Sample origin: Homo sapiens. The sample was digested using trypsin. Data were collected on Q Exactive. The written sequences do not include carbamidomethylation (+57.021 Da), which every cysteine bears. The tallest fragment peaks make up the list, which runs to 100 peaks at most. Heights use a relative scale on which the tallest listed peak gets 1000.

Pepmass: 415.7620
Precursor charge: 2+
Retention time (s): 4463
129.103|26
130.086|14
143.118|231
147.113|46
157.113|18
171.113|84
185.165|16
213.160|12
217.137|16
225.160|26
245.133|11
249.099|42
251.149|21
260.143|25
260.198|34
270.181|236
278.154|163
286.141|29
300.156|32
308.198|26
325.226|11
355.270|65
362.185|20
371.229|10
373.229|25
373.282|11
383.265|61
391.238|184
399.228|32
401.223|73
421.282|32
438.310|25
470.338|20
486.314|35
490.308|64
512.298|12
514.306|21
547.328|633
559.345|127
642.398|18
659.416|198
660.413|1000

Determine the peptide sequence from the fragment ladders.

Precursor record: m/z 415.7620 | charge 2+ | neutral mass 829.509 Da.

y series, read from the C-terminus, starting from water plus a proton (19.018):
y1 147.113: +128.095 = K
y2 278.154: +131.041 = M
y3 391.238: +113.084 = L/I
y4 490.308: +99.070 = V
y5 547.328: +57.020 = G
y6 660.413: +113.085 = L/I
Gap between the last y ion and the whole peptide (MH+): 170.10 = a mass that would fit A + V, or G + L/I

Reading, N- to C-terminus: (170.10 Da)LGVLMK (unresolved stretches are given as masses). L stands for leucine or isoleucine, which have the same mass.

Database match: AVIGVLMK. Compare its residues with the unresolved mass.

AV accounts for the 170.10 gap (calc. 170.106).
Whole peptide: calculated 829.510 Da, measured 829.509.

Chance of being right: 99%
Peak assignments:
147.113  y1
278.154  y2
391.238  y3
490.308  y4
547.328  y5
660.413  y6
171.113  b2
129.103  y1-H2O
130.086  y1-NH3
260.143  y2-H2O
373.229  y3-H2O
143.118  a2
185.165  int(VI-CO)
213.160  int(VI)
217.137  int(LM-CO)
245.133  int(LM)
270.181  int(VIG)
383.265  int(IGVL)
401.223  int(GVLM)